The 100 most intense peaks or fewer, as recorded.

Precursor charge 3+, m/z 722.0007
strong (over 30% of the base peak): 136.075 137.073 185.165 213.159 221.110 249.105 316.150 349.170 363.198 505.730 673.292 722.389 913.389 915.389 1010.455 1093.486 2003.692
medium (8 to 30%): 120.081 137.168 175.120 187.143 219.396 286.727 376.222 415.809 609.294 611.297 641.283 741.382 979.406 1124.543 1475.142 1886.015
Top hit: VLYVTDYNADPSGQYDSTR (confidence 0.90)
Chemical formula: C94H138N24O35
Calculated monoisotopic mass: 2162.9756 Da
Mass error: +2.1 ppm
Matched intensity: 39%
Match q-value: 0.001
Observed mass: 2162.980 Da
Residues the ladder does not order: V1-L2, V4-D10, S12-Q14, Y15-D16, S17-T18
What each peak is:
  136.075 imm Y
  175.120 y1
  185.165 a2
  213.159 b2
  316.150 internal-VTD
  363.198 y3
  376.222 b3
  505.730 y9^2
  641.283 y5
  913.389 y8
  1010.455 y9

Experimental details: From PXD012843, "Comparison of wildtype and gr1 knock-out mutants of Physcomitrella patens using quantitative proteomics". Organism of origin: Physcomitrium patens. Protein cleavage by trypsin. Acquired on Q Exactive with HCD.